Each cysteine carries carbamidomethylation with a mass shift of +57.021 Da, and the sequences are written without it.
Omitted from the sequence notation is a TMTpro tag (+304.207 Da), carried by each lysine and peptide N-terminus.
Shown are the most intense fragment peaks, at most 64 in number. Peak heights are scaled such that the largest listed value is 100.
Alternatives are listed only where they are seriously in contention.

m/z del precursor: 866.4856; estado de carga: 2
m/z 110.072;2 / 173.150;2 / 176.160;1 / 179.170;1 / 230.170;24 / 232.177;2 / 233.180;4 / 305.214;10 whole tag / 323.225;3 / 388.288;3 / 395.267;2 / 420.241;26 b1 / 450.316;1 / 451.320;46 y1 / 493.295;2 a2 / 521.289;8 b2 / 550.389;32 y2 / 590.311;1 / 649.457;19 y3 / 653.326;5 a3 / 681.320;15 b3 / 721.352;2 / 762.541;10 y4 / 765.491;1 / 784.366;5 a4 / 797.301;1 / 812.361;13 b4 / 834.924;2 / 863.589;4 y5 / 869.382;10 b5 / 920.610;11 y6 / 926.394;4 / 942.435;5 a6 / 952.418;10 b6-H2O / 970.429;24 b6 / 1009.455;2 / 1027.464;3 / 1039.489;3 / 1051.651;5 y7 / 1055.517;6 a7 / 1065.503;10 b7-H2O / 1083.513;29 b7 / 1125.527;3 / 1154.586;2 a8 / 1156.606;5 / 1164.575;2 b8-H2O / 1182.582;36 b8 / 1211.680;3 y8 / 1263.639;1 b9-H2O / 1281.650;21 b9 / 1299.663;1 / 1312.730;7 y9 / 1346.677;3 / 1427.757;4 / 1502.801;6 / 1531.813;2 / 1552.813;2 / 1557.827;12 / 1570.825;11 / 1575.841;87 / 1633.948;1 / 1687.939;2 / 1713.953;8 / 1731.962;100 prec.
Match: DTCMGTLVVK - high, 99%
Mods: only the fixed ones
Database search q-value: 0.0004
Source protein: Complement C3 (C3, A0A9F2KVZ1)
Organism: Python bivittatus
Measured neutral mass: 1730.957 Da

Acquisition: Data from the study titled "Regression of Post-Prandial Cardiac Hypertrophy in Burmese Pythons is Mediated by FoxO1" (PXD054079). The sample derives from Python bivittatus. Recorded for this sample: material: heart ventricle tissue; mixed: pooled feeding timepoints (TMT multiplex). Proteins were digested with trypsin. MS/MS acquired on Q Exactive HF-X. These are deconvoluted peaks, so an ion of higher charge, the precursor included, can appear at its 1+ m/z.